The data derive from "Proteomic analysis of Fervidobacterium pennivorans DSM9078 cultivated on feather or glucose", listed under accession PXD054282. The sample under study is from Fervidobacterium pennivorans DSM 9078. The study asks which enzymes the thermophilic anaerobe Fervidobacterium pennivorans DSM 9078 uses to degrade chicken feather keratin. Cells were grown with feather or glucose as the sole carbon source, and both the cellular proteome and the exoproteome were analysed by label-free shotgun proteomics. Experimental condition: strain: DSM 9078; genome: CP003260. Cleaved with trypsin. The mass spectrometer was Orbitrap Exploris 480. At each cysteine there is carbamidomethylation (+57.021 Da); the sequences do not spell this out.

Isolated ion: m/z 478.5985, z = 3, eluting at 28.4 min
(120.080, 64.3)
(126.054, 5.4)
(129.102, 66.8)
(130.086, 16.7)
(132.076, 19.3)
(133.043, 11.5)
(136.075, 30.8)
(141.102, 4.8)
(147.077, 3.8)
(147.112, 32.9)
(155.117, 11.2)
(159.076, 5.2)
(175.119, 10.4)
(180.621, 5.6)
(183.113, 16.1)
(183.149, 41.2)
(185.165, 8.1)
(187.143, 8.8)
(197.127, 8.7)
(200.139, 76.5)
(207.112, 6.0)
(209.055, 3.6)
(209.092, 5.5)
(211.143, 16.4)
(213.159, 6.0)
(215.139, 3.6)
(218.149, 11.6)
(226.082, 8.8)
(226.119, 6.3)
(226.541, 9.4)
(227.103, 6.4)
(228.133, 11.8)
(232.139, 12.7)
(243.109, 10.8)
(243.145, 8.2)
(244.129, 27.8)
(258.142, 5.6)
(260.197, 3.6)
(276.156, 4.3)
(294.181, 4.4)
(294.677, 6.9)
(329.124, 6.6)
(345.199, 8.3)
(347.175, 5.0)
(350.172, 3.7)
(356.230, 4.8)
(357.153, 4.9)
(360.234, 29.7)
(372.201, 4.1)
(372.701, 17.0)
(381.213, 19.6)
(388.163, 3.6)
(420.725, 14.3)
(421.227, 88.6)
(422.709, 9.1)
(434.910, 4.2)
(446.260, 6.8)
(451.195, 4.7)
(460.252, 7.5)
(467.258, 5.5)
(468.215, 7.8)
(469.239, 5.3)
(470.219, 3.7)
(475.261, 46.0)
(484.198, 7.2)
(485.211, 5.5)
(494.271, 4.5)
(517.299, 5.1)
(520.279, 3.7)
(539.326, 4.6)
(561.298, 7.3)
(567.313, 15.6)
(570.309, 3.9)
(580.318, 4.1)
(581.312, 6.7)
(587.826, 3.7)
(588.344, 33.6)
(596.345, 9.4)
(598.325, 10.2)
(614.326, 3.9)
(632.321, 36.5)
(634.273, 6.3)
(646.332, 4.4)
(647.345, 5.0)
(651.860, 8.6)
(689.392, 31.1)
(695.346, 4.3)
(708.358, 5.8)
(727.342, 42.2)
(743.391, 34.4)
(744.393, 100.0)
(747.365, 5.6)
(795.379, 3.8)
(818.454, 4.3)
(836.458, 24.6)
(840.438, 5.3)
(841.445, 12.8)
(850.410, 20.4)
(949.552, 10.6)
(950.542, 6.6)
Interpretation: NQNKLFTLDGRK, probability 0.99
Mods: none; Formula: C62H104N20O19; Theoretical neutral mass: 1432.7787 Da; Precursor error: -3.5 ppm; Cleavages seen: 9 of 11; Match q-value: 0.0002; Protein match: Adenylate kinase (adk, H9UD76); Taxon: Fervidobacterium pennivorans; Observed mass: 1432.774 Da; Order taken from the database: N1-Q2, G10-R11
Annotated peaks:
y1+: 147.112
y3+: 360.234
y3++: 180.621
y4+: 475.261
y5+: 588.344
y5++: 294.677
y6+: 689.392
y6++: 345.199
y7+: 836.458
y8+: 949.552
y9++: 539.326
y10++: 596.345
b2+: 243.109
b3+: 357.153
b5+: 598.325
y1-H2O+: 129.102
y1-NH3+: 130.086
y7-H2O+: 818.454
y10-NH3++: 587.826
y11-NH3++: 651.860
b2-NH3+: 226.082
b4-NH3+: 468.215
b5-H2O+: 580.318
b5-NH3+: 581.312
int(NKL): 356.230
F immonium: 120.080